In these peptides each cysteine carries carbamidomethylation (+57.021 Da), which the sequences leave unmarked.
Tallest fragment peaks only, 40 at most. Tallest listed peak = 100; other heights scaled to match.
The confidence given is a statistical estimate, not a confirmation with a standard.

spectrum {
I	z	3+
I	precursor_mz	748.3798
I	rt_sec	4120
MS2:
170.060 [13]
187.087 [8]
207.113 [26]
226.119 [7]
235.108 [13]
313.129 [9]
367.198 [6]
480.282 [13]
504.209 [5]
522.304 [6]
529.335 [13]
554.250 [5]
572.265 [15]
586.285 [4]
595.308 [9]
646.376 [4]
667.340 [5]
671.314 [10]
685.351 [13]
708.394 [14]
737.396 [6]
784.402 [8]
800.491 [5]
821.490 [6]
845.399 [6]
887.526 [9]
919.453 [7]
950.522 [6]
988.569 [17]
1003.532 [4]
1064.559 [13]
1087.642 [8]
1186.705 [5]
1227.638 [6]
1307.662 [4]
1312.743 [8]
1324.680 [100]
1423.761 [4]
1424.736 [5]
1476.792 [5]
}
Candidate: AYIDDNKVPYNELLDLGYK, probability 99%
Chemical formula: C103H155N23O33 | Calculated monoisotopic mass: 2242.1158 Da | Precursor mass error: +0.8 ppm | Cleavages seen: 10 of 18 | Source protein: phosphoadenylyl-sulfate reductase (thioredoxin) (MET16, Q5A0Z0) | Location: 190-208 | Protein's organism: Candida albicans | Measured neutral mass: 2242.118 Da | Stretches of unproven order: A1-Y2, I3-K7, E12-L13, G17-K19
Annotated peaks: a2+ 207.11, b2+ 235.11, y3+ 367.20, y4+ 480.28, int PYNE 504.21, y5+ 595.31, y6+ 708.39, b8+ 919.45, y8+ 950.52, y9+ 1064.56, y10+ 1227.64, y11-NH3+ 1307.66, y11+ 1324.68, y12+ 1423.76

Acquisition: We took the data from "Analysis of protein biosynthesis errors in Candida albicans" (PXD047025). Sample: Candida albicans. Glass-bead lysis, then 12% SDS-PAGE with 8 gel fractions per lane and in-gel tryptic digestion. C18 nanoLC with a 92 min gradient on a Q Exactive, DDA top-10 HCD. Reinjections used exclusion lists of the most abundant peptides. Sample conditions: strain: T0; genotype: wild type; material: cells; medium: YPD; time: exponential phase (OD 1.0-1.5). The peptides result from digestion with trypsin. These spectra were measured on Q Exactive.